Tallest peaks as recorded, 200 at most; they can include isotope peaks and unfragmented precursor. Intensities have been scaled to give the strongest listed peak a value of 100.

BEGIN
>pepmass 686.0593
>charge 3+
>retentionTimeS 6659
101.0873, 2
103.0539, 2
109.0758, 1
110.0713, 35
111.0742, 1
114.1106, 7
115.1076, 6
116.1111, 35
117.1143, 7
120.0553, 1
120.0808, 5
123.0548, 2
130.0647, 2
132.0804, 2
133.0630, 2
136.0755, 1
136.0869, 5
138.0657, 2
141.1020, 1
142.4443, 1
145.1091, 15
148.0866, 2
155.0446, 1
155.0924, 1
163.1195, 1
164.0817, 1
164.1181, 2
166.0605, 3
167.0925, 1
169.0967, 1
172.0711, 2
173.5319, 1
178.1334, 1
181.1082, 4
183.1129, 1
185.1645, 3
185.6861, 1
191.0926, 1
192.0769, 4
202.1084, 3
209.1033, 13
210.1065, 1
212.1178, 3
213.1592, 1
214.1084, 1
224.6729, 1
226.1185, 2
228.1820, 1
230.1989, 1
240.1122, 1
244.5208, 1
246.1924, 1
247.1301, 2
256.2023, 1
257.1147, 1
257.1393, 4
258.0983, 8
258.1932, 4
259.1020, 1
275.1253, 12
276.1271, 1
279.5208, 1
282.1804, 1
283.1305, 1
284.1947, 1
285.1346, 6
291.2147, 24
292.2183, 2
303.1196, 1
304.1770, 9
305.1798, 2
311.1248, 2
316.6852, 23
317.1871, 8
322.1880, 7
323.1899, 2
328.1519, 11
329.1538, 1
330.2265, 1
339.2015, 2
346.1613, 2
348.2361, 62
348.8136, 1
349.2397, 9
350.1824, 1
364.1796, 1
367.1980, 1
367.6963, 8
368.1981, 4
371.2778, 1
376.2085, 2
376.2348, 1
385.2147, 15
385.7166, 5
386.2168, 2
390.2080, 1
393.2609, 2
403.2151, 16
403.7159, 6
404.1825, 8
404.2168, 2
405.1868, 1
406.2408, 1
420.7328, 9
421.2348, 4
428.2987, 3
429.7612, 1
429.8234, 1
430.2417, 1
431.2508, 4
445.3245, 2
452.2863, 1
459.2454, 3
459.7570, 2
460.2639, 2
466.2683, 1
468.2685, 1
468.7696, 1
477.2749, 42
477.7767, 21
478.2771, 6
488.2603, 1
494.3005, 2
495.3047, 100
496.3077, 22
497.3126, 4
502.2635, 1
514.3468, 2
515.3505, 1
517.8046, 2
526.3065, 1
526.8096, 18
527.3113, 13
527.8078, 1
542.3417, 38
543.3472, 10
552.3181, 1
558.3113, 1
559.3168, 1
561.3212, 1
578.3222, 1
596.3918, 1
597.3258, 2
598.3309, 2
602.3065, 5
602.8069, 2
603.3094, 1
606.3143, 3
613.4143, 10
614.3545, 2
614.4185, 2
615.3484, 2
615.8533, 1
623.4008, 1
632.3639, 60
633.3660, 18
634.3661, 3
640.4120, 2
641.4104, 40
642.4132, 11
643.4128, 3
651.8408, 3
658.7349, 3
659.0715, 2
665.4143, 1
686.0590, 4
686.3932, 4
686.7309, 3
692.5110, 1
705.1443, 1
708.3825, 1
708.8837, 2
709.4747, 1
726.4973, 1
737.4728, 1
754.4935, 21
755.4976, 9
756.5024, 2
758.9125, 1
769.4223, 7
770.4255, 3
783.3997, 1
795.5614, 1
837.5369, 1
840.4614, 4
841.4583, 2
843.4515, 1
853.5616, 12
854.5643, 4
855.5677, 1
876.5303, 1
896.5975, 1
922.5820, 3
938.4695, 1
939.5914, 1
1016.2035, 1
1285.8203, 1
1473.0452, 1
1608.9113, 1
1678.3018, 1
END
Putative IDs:
1. [+144.1021]-LLGNVLVC[+47.9847]VLAHHFGK[+144.1021] (confidence 90%)
Modified residues: an iTRAQ 4-plex tag on the N-terminus, trioxidation on C8 and an iTRAQ 4-plex tag on K16
Theoretical neutral mass: 2055.1543 Da
Explained intensity: 79%
Bonds covered: 15 of 15
Protein match: Hemoglobin subunit beta (HBB, P68871)
Species: Homo sapiens
Precursor neutral mass: 2055.156 Da
Peaks accounted for: 495.3047: y(3) | 348.2361: y(2) | 632.3639: y(4) | 477.2749: y(7)^2+ | 641.4104: b(5) | 542.3417: b(4) | 116.1111: tag reporter | 110.0713: immonium H | 291.2147: y(1) | 316.6852: y(4)^2+ | 496.3077: y(3) 13C | 754.4935: b(6) | 477.7767: y(7)^2+ 13C | 526.8096: y(8)^2+ | 633.3660: y(4) 13C | 385.2147: y(5)^2+ | 145.1091: cleaved tag | 527.3113: y(8)^2+ 13C | 209.1033: int(AH) | 853.5616: b(7) | 275.1253: int(HH) | 642.4132: b(5) 13C | 543.3472: b(4) 13C | 613.4143: a(5) | 755.4976: b(6) 13C | 349.2397: y(2) 13C | 420.7328: y(6)^2+ | 317.1871: y(4)^2+ 13C | 117.1143: tag reporter | 322.1880: int(LAH) | 769.4223: y(5) | 114.1106: tag reporter | 115.1076: tag reporter | 285.1346: int(HF) | 478.2771: y(7)^2+ 13C2 | 602.3065: y(9)^2+ | 120.0808: immonium F | 385.7166: y(5)^2+ 13C | 840.4614: y(6) | 497.3126: y(3) 13C2 | 258.1932: b(1) | 854.5643: b(7) 13C | 181.1082: int(AH-CO) | 686.0590: precursor^3+ | 257.1393: int(HF-CO) | 421.2348: y(6)^2+ 13C | 686.3932: precursor^3+ 13C | 428.2987: b(3) | 459.2454: int(LAHH) | 185.1645: int(VL-CO) | 651.8408: y(10)^2+ | 770.4255: y(5) 13C | 686.7309: precursor^3+ 13C2 | 634.3661: y(4) 13C2 | 643.4128: b(5) 13C2 | 514.3468: a(4) | 614.4185: a(5) 13C | 602.8069: y(9)^2+ 13C | 247.1301: int(HH-CO) | 614.3545: y(4)-H2O | 386.2168: y(5)^2+ 13C2 | 323.1899: int(LAH) 13C | 346.1613: int(AHH) | 841.4583: y(6) 13C | 292.2183: y(1) 13C | 756.5024: b(6) 13C2 | 172.0711: int(GN) | 708.8837: y(11)^2+ 13C | 527.8078: y(8)^2+ 13C2 | 230.1989: a(1) | 708.3825: y(11)^2+ | 371.2778: b(2) | 213.1592: int(VL) | 737.4728: b(6)-NH3 | 515.3505: a(4) 13C | 855.5677: b(7) 13C2 | 111.0742: immonium H 13C | 210.1065: int(AH) 13C | 623.4008: b(5)-H2O | 330.2265: y(2)-H2O | 276.1271: int(HH) 13C | 726.4973: a(6) | 843.4515: y(14)^2+ | 284.1947: int(VLA) | 603.3094: y(9)^2+ 13C2

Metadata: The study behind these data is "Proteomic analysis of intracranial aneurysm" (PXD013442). The biological material was derived from Homo sapiens. The digestion used trypsin. Instrument: LTQ Orbitrap, HCD.